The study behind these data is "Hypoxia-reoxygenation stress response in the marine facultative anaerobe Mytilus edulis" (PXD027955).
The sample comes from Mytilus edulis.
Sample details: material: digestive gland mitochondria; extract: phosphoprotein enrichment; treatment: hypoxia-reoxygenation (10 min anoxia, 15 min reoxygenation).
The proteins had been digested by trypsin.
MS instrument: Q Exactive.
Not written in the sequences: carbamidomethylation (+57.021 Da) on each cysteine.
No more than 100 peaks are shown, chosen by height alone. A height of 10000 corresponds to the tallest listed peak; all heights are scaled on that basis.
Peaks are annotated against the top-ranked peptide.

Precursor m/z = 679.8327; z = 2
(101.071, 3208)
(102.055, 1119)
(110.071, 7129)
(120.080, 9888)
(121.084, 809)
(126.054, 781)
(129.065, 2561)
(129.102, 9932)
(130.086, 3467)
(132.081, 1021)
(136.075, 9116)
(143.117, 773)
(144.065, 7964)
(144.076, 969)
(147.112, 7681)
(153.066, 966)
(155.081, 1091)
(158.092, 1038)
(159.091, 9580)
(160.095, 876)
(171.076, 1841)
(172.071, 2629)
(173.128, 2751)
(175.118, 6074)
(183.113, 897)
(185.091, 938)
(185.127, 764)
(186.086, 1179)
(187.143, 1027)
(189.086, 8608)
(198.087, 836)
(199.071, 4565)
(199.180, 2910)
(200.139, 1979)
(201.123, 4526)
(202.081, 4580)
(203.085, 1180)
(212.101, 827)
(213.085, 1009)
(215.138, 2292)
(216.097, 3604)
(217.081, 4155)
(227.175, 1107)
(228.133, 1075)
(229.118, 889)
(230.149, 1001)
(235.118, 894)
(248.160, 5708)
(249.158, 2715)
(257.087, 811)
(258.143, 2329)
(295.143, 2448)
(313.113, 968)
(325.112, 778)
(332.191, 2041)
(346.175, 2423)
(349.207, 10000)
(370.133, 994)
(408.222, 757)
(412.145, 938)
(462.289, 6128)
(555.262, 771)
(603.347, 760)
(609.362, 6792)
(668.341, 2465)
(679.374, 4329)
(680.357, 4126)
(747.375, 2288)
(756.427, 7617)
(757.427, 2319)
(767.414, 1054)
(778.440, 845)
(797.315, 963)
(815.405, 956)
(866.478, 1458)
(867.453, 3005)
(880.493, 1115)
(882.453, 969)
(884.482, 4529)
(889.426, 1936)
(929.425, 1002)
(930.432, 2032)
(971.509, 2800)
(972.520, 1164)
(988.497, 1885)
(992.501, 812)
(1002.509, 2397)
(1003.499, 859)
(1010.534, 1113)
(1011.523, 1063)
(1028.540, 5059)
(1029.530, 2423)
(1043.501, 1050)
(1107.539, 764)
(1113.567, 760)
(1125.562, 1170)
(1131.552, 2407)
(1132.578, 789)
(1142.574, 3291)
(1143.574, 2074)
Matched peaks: 147.112 [y1 +K]; 248.160 [y2 +T]; 349.207 [y3 +T]; 462.289 [y4 +L]; 609.362 [y5 +F]; 756.427 [y6 +F]; 884.482 [y7 +Q]; 971.509 [y8 +S]; 1028.540 [y9 +G]; 1142.574 [y10 +N]; 217.081 [b2 +DT]; 129.102 [y1-H2O]; 130.086 [y1-NH3]; 230.149 [y2-H2O]; 866.478 [y7-H2O]; 867.453 [y7-NH3]; 1010.534 [y9-H2O]; 1011.523 [y9-NH3]; 1125.562 [y10-NH3]; 199.071 [b2-H2O]; 313.113 [b3-H2O]; 370.133 [b4-H2O]; 189.086 [a2]; 101.071 [Imm-Q]; 120.080 [Imm-F]; 121.084 [Imm-F iso1]; 757.427 [y6 iso1]; 972.520 [y8 iso1]; 1143.574 [y10 iso1]
Potential peptides: {"DTNGSQFFLTTK": "98%"}
Molecular formula: C60H91N15O21
Precursor error: -0.4 ppm
Share of listed intensity explained: 45%
Backbone bonds with an ion: 10 of 11
Measured neutral mass: 1357.651 Da
Order not shown by the fragments: D1-T2